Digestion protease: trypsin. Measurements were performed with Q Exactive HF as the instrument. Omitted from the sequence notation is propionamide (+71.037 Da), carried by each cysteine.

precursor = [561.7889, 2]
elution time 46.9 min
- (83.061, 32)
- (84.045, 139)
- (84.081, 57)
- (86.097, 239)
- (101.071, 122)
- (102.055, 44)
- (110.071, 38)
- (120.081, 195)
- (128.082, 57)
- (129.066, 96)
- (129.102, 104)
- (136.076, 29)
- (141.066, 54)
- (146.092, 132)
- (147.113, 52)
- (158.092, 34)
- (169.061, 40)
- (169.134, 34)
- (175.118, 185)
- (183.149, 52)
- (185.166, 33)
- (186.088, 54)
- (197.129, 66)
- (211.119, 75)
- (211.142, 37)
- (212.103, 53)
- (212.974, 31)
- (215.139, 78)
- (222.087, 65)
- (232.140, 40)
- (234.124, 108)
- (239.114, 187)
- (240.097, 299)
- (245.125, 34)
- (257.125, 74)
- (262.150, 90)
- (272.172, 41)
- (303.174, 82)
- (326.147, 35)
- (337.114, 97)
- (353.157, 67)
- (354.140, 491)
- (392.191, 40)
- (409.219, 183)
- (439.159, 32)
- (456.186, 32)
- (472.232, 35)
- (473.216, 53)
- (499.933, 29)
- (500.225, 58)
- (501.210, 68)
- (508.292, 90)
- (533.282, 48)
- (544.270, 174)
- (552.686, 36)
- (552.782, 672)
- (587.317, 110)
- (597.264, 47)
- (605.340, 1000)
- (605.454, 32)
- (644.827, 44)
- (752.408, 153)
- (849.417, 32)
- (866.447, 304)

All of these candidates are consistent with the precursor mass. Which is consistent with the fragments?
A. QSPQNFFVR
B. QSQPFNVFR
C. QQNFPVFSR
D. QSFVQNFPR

C, sequence QQNFPVFSR. Tally of matched b and y ions: 1 for A, 1 for B, 9 for C and 3 for D.

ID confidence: confident
Peak identities: imm. Q-NH3 84.045 | a1 101.071 | imm. F 120.081 | y1-NH3 158.092 | PV-CO internal 169.134 | y1 175.118 | PV internal 197.129 | b2-H2O 239.114 | b2-NH3 240.097 | y2-NH3 245.125 | b2 257.125 | y2 262.150 | y5++ 303.174 | b3-H2O 353.157 | b3-NH3 354.140 | y3-NH3 392.191 | y3 409.219 | b4-H2O 500.225 | b4-NH3 501.210 | y4 508.292 | precursor-H2O++ 552.782 | y5 605.340 | y6 752.408 | y7-NH3 849.417 | y7 866.447